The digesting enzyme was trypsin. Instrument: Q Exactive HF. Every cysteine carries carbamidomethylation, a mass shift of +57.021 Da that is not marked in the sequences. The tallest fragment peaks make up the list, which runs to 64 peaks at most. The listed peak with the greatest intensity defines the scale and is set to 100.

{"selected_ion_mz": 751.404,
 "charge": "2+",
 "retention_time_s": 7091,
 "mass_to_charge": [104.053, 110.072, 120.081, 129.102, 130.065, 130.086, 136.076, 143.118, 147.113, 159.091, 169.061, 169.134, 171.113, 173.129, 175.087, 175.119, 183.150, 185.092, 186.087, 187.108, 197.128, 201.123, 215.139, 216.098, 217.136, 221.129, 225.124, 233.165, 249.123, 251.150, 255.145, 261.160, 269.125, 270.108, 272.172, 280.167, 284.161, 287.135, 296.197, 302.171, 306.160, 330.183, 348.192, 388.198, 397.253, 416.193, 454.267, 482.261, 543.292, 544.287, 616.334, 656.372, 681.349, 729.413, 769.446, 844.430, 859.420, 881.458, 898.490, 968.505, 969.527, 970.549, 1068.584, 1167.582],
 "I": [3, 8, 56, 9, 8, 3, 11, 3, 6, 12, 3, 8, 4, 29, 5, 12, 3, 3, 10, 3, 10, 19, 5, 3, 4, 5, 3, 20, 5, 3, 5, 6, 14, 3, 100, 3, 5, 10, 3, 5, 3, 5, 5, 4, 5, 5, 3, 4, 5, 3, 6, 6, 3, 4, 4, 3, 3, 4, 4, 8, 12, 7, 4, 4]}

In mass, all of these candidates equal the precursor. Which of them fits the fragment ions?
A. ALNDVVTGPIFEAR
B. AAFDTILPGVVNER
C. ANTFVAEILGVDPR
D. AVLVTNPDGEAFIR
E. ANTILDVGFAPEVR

C, namely ANTFVAEILGVDPR. Matches among the b and y ions: 1 for A, 2 for B, 10 for C, 2 for D and 3 for E.

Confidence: 0.99
Peak identities: 175.119 (y1), 272.172 (y2), 543.292 (y5), 656.372 (y6), 769.446 (y7), 898.490 (y8), 969.527 (y9), 1068.584 (y10), 186.087 (b2), 287.135 (b3), 255.145 (y2-NH3), 881.458 (y8-NH3), 169.061 (b2-NH3), 269.125 (b3-H2O), 270.108 (b3-NH3), 416.193 (b4-H2O), 143.118 (int VA-CO), 171.113 (int VA), 216.098 (int NT), 221.129 (int TF-CO), 249.123 (int TF), 330.183 (int TFV-H2O), 348.192 (int TFV), 120.081 (imm(F))